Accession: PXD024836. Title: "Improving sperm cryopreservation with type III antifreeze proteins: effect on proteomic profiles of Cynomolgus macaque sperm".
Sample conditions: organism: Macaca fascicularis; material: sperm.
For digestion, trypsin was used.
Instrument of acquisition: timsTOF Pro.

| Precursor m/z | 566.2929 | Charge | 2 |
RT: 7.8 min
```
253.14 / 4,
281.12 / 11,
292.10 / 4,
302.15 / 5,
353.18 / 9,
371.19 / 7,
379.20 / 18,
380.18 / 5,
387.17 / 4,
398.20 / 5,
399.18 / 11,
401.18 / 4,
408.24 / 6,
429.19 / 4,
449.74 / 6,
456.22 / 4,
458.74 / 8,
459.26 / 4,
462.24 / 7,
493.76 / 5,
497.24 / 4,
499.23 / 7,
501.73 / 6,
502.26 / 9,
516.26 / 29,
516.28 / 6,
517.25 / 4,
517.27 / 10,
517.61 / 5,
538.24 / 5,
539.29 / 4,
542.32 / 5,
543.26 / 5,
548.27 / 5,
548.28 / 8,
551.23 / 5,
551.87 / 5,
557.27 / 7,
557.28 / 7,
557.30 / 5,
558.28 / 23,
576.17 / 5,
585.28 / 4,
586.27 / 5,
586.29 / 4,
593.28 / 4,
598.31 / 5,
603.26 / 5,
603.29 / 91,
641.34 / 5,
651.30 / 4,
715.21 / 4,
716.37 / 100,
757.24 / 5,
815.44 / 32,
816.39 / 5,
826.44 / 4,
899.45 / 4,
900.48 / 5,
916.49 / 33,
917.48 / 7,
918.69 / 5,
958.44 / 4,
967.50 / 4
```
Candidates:
1. QSTVISHGFR	secure
Molecular formula: C49H78N16O15
Error: -10.6 ppm
Cleavages seen: 7 of 9
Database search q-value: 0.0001
Specificity: one end was not made by the enzyme
Peaks accounted for: 302.15 (y5++), 379.20 (y3+), 398.20 (b4-H2O+), 399.18 (b4-NH3+), 449.74 (y8-H2O++), 458.74 (y8++), 493.76 (y9-NH3++), 499.23 (y4-NH3+), 502.26 (y9++), 516.26 (y4+), 557.28 (parent-H2O++), 585.28 (y5-H2O+), 586.27 (y5-NH3+), 598.31 (b6-H2O+), 603.29 (y5+), 716.37 (y6+), 815.44 (y7+), 899.45 (y8-NH3+), 916.49 (y8+)